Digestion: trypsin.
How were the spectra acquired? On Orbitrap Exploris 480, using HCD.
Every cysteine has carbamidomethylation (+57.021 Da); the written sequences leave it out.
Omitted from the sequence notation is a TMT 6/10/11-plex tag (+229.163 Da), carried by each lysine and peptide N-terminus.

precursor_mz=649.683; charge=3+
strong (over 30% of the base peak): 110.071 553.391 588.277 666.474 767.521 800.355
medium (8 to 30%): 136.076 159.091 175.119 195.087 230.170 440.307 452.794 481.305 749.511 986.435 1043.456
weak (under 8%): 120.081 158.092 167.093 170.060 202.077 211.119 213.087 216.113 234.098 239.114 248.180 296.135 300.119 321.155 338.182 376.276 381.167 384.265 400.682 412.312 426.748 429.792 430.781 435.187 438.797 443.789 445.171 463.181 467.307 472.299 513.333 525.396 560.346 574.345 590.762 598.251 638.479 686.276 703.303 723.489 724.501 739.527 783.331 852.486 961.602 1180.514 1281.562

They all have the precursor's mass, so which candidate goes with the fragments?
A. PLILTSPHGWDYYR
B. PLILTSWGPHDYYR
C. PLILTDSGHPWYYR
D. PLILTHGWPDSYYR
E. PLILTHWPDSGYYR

D fits best. For the b and y ions, the match counts are 9 for A, 9 for B, 9 for C, 19 for D and 11 for E.

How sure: firm
Fragment matches: 110.07 -> imm H; 136.08 -> imm Y; 158.09 -> y1-NH3; 159.09 -> imm W; 167.09 -> int(HG-CO); 175.12 -> y1; 195.09 -> int(HG); 211.12 -> int(TH-CO); 213.09 -> int(PD); 230.17 -> cleaved tag; 239.11 -> int(TH); 296.14 -> int(THG); 300.12 -> int(PDS); 321.16 -> y2-NH3; 338.18 -> y2; 381.17 -> int(HGW); 400.68 -> y6++; 412.31 -> a2; 440.31 -> b2; 443.79 -> b6-H2O++; 452.79 -> b6++; 463.18 -> int(PDSY); 472.30 -> b7-H2O++; 481.31 -> b7++; 525.40 -> a3; 553.39 -> b3; 574.35 -> b8++; 588.28 -> y4; 590.76 -> y9++; 638.48 -> a4; 666.47 -> b4; 686.28 -> y5-NH3; 703.30 -> y5; 739.53 -> a5; 749.51 -> b5-H2O; 767.52 -> b5; 783.33 -> y6-NH3; 800.36 -> y6; 961.60 -> b7; 986.44 -> y7; 1043.46 -> y8; 1180.51 -> y9; 1281.56 -> y10